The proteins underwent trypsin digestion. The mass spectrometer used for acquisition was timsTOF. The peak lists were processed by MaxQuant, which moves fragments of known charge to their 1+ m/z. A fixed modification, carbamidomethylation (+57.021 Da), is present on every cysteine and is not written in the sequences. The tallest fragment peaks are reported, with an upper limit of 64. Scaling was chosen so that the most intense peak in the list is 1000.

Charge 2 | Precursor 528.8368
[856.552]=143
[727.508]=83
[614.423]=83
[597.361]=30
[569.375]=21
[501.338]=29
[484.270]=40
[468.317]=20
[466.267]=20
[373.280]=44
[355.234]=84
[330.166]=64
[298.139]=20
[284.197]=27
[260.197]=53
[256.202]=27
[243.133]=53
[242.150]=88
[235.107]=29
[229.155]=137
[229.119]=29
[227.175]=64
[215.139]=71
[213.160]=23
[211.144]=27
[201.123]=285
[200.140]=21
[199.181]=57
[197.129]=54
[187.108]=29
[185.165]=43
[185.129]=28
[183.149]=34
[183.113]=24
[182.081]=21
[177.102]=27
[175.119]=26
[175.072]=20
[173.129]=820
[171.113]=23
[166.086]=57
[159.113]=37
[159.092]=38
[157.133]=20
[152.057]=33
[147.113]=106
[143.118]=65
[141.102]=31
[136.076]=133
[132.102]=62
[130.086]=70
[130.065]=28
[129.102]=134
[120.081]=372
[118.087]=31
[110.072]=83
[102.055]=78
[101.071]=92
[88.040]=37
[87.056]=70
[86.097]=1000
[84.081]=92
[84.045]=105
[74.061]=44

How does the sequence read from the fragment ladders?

For precursor m/z 528.8368 and charge 2+: neutral mass 1055.659 Da.

y series, read from the C-terminus, beginning at water plus a proton (19.018):
y1 147.113: +128.095 = K
y2 260.197: +113.084 = L/I
y3 373.280: +113.083 = L/I
y4 501.338: +128.058 = Q
y5 614.423: +113.085 = L/I
y6 727.508: +113.085 = L/I
y7 856.552: +129.044 = E
Subtracting the last y ion from MH+: 200.11 = a mass that would fit L/I + S, or T + V

b series, reading in from the N-terminus, initial value a proton (1.007):
b2 201.123: +200.116 = a mass that would fit L/I + S, or T + V
b3 330.166: +129.043 = E

Sequence with mass gaps: {200.116}ELLQLLK. Any L could be I.

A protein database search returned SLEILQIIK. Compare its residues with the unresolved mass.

- SL: calculated 200.116, observed 200.116
Calculated mass 1055.659 Da; observed 1055.659 Da.

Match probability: 99%
Peak labels:
mz,ion
84.045,Imm-E-18
84.081,Imm-K-17
86.097,Imm-L/I
101.071,Imm-Q
102.055,Imm-E
129.102,y1-18
130.086,y1-17
147.113,y1
173.129,a2
183.113,b2-18
199.181,internal IL-28
201.123,b2
215.139,internal LE-28
227.175,internal IL
242.150,internal LQ
243.133,internal LE
260.197,y2
330.166,b3
355.234,internal ILQ
373.280,y3
468.317,internal ILQI
501.338,y4
614.423,y5
727.508,y6
856.552,y7